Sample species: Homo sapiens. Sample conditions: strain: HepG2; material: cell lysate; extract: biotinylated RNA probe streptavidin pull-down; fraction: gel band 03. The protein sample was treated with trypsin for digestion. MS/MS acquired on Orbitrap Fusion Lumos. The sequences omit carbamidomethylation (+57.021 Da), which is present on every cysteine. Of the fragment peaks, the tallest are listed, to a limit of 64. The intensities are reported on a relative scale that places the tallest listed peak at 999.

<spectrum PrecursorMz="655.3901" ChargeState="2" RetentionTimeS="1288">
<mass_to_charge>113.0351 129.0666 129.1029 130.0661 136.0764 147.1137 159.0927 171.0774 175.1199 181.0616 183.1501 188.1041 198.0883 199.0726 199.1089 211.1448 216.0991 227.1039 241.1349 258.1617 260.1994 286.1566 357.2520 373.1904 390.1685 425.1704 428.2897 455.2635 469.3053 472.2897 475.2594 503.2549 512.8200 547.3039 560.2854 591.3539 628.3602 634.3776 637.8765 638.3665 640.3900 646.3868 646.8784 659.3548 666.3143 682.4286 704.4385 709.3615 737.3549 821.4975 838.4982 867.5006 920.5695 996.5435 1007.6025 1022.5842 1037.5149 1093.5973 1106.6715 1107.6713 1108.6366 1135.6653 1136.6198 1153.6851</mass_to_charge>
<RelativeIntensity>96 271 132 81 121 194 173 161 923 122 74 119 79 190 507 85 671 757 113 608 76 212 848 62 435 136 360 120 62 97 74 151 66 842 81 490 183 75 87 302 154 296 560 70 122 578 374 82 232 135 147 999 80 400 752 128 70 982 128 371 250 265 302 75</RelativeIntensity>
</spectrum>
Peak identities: 175.1199 is y1, 472.2897 is y4, 682.4286 is y6, 469.3053 is y8(2+), 512.8200 is y9(2+), 286.1566 is b2, 373.1904 is b3, 628.3602 is b5, 838.4982 is b7, 1022.5842 is b9, 1135.6653 is b10, 455.2635 is y4-NH3, 821.4975 is y7-NH3, 920.5695 is y8-NH3, 1007.6025 is y9-NH3, 1106.6715 is y10-NH3, 258.1617 is a2, 1107.6713 is a10, 646.3868 is precursor-H2O(2+), 646.8784 is precursor-NH3(2+), 159.0927 is immonium W
Putative IDs:
* WVSVRPLPSIR, confident
Chemical formula: C61H100N18O14; Error: -0.8 ppm; Explained intensity: 33%; Bond coverage: 6 of 10; Protein: Zinc finger CCCH domain-containing protein 7B (ZC3H7B, Q9UGR2); Residues: 741-751; Taxon: Homo sapiens; Observed mass: 1308.766 Da; Order taken from the database: W1-V2, V4-R5, P6-L7, P8-S9
Further peaks fit a co-eluting peptide: TNPEYIYAPLK [z=2] - 147.1137 is y1, 216.0991 is b2, 260.1994 is y2, 357.2520 is y3, 428.2897 is y4, 591.3539 is y5, 704.4385 is y6, 867.5006 is y7, 996.5435 is y8, 1093.5973 is y9